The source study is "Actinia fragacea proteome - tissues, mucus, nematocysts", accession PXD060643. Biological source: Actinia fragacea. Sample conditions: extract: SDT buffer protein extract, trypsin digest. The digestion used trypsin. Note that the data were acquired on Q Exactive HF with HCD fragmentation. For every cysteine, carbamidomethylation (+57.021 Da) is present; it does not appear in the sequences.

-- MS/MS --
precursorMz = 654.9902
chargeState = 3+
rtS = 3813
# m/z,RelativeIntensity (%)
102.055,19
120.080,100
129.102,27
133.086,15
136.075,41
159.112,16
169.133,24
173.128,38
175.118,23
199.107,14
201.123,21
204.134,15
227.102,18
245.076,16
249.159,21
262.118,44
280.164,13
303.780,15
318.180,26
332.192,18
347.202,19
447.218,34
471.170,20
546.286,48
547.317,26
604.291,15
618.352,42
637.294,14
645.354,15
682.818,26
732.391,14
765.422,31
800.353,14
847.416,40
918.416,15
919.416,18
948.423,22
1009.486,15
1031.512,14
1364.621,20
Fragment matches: 175.118 y_1; 347.202 y_3; 547.317 y_5; 618.352 y_6; 765.422 y_7; 1009.486 y_9; 1364.621 y_12; 682.818 y_12^2; 471.170 int(PEED); 102.055 Imm-E; 120.080 Imm-F
Sequences that fit:
#1 TSIPTVPEEDEFASLATR, probable, 90%
Monoisotopic mass: 1961.9582 Da
Precursor mass error: -4.8 ppm
Matched intensity: 35%
Backbone bonds with an ion: 7 of 17
Protein: Protein numb homolog (LOC116288116, A0A6P8HDJ3)
Observed mass: 1961.949 Da
Order taken from the database: T1-V6, P7-E9, D10-E11, S14-L15, A16-T17